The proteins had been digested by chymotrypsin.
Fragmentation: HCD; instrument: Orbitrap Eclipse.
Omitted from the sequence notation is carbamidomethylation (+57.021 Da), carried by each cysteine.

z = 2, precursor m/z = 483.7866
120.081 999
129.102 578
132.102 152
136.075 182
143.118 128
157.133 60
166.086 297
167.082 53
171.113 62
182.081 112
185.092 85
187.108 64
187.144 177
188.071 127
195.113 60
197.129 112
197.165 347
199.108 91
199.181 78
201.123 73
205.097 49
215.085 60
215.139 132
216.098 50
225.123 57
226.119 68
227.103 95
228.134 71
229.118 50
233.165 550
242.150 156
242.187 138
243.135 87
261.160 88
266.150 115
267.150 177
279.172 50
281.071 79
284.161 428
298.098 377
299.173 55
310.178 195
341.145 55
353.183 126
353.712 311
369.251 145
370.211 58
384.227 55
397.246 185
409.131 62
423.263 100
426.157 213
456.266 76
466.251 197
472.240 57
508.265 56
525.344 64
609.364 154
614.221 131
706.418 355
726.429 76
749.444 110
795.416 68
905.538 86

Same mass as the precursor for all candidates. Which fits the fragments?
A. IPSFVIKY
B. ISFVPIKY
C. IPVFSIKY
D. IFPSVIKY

Choice D (IFPSVIKY). Ion matches (b and y): 3 for A, 4 for B, 3 for C and 7 for D.

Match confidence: near certain
Annotated peaks:
- Imm-F, 120.081
- Imm-Y, 136.075
- y1, 182.081
- a2, 233.165
- b2, 261.160
- PSV-H2O internal, 266.150
- PSV internal, 284.161
- y2, 310.178
- y6²⁺, 353.712
- PSVI internal, 397.246
- y3, 423.263
- PSVIK internal, 525.344
- y5, 609.364
- y6, 706.418